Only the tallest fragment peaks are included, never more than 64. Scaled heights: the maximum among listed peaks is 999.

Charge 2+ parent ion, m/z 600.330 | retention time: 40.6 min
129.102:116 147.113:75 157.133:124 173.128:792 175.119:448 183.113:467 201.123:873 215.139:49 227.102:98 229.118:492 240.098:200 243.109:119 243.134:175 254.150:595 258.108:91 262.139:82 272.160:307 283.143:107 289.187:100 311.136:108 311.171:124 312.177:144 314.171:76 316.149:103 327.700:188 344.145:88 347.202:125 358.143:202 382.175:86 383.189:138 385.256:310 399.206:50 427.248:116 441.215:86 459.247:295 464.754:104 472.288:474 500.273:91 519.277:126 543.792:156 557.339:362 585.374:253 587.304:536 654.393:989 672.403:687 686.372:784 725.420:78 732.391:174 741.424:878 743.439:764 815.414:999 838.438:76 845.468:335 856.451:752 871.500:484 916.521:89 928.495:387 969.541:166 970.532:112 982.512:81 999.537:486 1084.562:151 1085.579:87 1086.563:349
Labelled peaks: 175.119 is y1 +R; 312.177 is y2 +H; 459.247 is y3 +F; 587.304 is y4 +Q; 686.372 is y5 +V; 815.414 is y6 +E; 928.495 is y7 +L; 464.754 is y7(2+); 999.537 is y8 +A; 500.273 is y8(2+); 1086.563 is y9 +S; 543.792 is y9(2+); 201.123 is b2 +LS; 272.160 is b3 +A; 399.206 is y6-18(2+); 982.512 is y8-17; 183.113 is b2-18; 254.150 is b3-18; 173.128 is a2; 215.139 is int. LE-28; 229.118 is int. EV; 243.134 is int. LE; 314.171 is int. ALE
Suggested sequence: LSALEVQFHR, high
Modified residues: none
Elemental formula: C54H86N16O15
Calculated monoisotopic mass: 1198.6459 Da
Intensity explained: 47%
Bonds covered: 9 of 9
From protein: Regulator of nonsense transcripts 3A (UPF3A, Q9H1J1)
Measured neutral mass: 1198.645 Da

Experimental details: Species: Homo sapiens. Protease: trypsin. Note that fragmentation was by HCD.